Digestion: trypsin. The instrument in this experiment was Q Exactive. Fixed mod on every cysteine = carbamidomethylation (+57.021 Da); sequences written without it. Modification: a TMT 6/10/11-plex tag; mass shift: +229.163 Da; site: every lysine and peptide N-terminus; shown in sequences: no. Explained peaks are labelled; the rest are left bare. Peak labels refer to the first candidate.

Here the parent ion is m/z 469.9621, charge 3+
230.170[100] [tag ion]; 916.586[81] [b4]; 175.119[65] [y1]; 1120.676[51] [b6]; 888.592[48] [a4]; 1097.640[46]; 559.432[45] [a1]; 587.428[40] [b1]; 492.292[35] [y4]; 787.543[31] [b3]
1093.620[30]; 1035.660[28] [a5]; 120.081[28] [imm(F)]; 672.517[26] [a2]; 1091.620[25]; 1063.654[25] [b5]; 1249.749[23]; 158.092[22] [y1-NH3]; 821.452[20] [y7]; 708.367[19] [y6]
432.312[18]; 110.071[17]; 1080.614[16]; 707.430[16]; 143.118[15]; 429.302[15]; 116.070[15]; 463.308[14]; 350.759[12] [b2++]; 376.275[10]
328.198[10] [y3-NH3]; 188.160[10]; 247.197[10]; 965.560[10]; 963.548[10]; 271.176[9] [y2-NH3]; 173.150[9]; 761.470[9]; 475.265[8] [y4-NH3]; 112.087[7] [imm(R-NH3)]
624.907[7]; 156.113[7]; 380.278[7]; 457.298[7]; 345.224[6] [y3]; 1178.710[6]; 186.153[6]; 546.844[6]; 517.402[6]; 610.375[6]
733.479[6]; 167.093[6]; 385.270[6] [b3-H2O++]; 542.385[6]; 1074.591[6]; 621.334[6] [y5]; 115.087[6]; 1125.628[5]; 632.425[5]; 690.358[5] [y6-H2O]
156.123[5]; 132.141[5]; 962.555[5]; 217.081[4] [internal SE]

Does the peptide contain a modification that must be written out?
None to report.

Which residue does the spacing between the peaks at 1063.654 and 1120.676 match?
The two peaks differ by 57.022; this matches glycine (G), residue mass 57.021.

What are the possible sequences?
KLSEFGIR
Probability: 99%

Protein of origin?
SUMO-activating enzyme subunit 2 (UBA2, Q9UBT2), residues 505 to 512.

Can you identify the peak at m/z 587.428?
m/z 587.428 is assigned as b1, that is, the first residue (K), charge 1+.

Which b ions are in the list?
b1, b2, b3, b4, b5 and b6.